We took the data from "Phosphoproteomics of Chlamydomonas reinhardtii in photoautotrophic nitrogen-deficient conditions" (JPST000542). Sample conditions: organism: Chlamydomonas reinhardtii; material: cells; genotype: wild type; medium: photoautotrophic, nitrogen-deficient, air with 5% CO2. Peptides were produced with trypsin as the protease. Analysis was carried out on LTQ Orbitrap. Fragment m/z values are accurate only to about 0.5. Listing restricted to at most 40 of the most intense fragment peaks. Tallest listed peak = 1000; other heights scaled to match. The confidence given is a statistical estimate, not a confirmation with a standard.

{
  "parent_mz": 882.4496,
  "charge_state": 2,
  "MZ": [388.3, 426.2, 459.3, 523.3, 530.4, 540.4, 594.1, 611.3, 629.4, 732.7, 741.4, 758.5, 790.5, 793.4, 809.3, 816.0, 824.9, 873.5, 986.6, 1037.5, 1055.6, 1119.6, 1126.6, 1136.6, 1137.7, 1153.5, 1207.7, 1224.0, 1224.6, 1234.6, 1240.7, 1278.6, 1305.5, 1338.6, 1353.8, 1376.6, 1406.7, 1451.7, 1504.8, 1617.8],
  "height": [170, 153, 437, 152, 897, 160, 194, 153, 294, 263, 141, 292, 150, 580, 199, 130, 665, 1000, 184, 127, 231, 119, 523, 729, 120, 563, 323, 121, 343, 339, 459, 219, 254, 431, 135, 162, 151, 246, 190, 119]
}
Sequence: IAQLNAS(ph)IDEVAAQLK - confident
Share of listed intensity explained: 78%
Cleavages seen: 13 of 15
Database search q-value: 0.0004
Precursor neutral mass: 1762.885 Da
Peaks accounted for:
y5 530.4
b11-H3PO4 1136.6
b8-H3PO4 793.4
y10 1153.5
y11-H3PO4 1126.6
y12-H3PO4 1240.7
y4 459.3
y12 1338.6
y11 1224.6
b11 1234.6
b12-H3PO4 1207.7
y6 629.4
y7 758.5
b12 1305.5
y13 1451.7
y10-H3PO4 1055.6
b13-H3PO4 1278.6
b14 1504.8
y9 986.6
y3 388.3
b13 1376.6
b5 540.4
b6 611.3
b4 426.2
b5-NH3 523.3
b14-H3PO4 1406.7
y14^2 790.5
y7-NH3 or y14-H3PO4^2 741.4
y13-H3PO4 1353.8
b10-H3PO4 1037.5
b11-H3PO4 isotope 1137.7
b15 1617.8